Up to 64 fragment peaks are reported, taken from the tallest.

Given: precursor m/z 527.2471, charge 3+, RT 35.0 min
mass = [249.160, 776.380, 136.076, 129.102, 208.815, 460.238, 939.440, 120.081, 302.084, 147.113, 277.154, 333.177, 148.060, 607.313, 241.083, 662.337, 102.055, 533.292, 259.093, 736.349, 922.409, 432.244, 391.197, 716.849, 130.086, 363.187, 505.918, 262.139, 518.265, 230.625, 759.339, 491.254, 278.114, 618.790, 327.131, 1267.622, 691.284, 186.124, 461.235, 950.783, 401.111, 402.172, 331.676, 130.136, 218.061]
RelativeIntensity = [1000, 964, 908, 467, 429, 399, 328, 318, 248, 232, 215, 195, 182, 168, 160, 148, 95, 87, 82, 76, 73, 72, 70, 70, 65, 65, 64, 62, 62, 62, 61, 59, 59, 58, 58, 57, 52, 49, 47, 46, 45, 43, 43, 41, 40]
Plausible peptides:
#1 M(ox)PVKQDEEFPSEK, 99%
PTMs: oxidation on M1
Chemical formula: C68H106N16O25S
Precursor mass error: -2.6 ppm
Matched intensity: 26%
Bond coverage: 7 of 12
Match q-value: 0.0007
Source protein: ATP-dependent zinc metalloprotease FtsH (ftsH, A0A3S6QMJ7)
Protein's organism: Liquorilactobacillus hordei
Precursor neutral mass: 1578.719 Da
Assigned peaks: 147.113: y1, 363.187: y3, 460.238: y4, 230.625: y4^2, 607.313: y5, 736.349: y6, 618.790: y10^2, 716.849: y12^2, 129.102: y1-18, 130.086: y1-17, 505.918: parent-64^3, 102.055: immonium E, 120.081: immonium F
Likely also present: LYNETVADK, 2+, precursor 526.77. Ions: 262.139: y2, 277.154: b2, 333.177: y3, 391.197: b3, 432.244: y4, 533.292: y5, 662.337: y6, 776.380: y7, 939.440: y8

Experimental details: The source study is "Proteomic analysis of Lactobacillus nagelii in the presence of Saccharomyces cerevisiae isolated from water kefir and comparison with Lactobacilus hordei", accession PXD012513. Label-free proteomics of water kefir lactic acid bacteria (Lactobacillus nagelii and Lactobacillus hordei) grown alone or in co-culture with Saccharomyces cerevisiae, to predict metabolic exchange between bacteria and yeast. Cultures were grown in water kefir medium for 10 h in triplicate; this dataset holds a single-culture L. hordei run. The sample: organism: Liquorilactobacillus hordei; strain: TMW 1.1822; material: whole culture cells; treatment: none (single culture); time: 10 hour; medium: water kefir medium. The digest was prepared with trypsin. Run on Q Exactive HF, fragmented with HCD.